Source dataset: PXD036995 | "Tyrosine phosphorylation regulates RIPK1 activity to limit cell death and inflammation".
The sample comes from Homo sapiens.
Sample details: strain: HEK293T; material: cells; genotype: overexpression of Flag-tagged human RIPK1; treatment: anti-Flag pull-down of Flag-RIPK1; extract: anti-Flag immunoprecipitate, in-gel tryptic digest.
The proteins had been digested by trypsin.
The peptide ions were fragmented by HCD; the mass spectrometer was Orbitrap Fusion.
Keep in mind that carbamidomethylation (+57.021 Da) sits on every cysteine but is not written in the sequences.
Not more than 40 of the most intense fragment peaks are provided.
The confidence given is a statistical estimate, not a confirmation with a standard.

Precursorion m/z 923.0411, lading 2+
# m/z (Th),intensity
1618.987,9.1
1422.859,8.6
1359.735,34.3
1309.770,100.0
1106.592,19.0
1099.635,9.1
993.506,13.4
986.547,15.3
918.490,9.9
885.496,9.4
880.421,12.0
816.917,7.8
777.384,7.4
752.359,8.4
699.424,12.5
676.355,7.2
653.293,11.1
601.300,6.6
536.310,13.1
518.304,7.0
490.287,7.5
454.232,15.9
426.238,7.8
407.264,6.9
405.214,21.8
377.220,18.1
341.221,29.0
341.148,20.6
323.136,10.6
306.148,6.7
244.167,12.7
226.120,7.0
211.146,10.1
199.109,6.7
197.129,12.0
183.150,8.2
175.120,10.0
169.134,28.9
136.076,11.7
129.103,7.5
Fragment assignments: [(175.12, "y1 +R"), (699.42, "y6"), (885.50, "y7 +W"), (986.55, "y8 +T"), (1099.64, "y9 +L"), (1309.77, "y11 +PI"), (1422.86, "y12 +L"), (1618.99, "y14 +PV"), (536.31, "b5"), (306.15, "b3-H2O"), (405.21, "b4-H2O"), (518.30, "b5-H2O"), (199.11, "a2"), (341.22, "VLQ internal"), (407.26, "PPVL internal")]
Peptide matches:
* EPPVLPILTWPVLQSR (99%)
Formula: C88H141N21O22
Calculated mass: 1844.0560 Da
Matched intensity: 46%
Backbone bonds with an ion: 8 of 15
Protein match: Protein deacetylase HDAC6 (HDAC6, Q9UBN7)
Position in protein: 465-480
Organism: Homo sapiens
Precursor neutral mass: 1844.068 Da
Specificity: one end was not made by the enzyme
Order not fixed by the main ion series: E1-P2, P3-V4, P6-I7, P11-S15